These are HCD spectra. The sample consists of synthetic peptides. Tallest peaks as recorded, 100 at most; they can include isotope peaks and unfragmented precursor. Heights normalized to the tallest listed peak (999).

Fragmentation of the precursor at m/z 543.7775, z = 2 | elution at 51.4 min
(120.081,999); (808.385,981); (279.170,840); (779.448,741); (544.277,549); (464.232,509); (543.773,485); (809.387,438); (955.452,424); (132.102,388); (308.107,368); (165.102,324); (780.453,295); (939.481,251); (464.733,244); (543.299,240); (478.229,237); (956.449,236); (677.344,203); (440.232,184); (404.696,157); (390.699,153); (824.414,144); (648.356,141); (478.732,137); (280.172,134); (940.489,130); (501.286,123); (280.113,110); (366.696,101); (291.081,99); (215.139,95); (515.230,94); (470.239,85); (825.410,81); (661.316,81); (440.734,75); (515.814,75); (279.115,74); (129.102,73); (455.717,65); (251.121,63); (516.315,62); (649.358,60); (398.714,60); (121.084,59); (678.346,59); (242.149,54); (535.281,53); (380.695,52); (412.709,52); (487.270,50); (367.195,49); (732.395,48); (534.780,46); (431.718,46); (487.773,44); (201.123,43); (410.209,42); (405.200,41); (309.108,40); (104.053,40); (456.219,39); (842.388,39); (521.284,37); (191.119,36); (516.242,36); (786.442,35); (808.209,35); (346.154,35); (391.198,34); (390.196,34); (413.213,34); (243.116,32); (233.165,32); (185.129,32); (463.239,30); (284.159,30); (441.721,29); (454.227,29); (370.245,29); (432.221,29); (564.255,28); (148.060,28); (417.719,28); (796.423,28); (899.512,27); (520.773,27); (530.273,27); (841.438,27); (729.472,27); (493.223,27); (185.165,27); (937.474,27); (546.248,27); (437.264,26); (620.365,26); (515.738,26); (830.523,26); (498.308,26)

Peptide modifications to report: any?
Yes, namely carbamidomethylation on C2.

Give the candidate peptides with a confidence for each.
FC[Carbamidomethyl]GKALMFL (99%)

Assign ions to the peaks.
- M immonium, 104.053
- F immonium, 120.081
- F immonium iso1, 121.084
- y1, 132.102
- internal-AL, 185.129
- internal-MF-28, 251.121
- internal-MF, 279.115
- y2, 279.170
- a2, 280.113
- y2 iso1, 280.172
- b2, 308.107
- b2 iso1, 309.108
- internal-C[Carbamidomethyl]GK, 346.154
- internal-GKAL, 370.245
- b7^2+, 404.696
- b7^2+ iso1, 405.200
- y3, 410.209
- internal-ALMF, 463.239
- y8^2+, 470.239
- b8^2+, 478.229
- b8^2+ iso1, 478.732
- b4, 493.223
- b5-18, 546.248
- b5, 564.255
- b6, 677.344
- b6 iso1, 678.346
- y7, 779.448
- y7 iso1, 780.453
- b7, 808.385
- b7 iso1, 809.387
- y8, 939.481
- y8 iso1, 940.489
- b8, 955.452
- b8 iso1, 956.449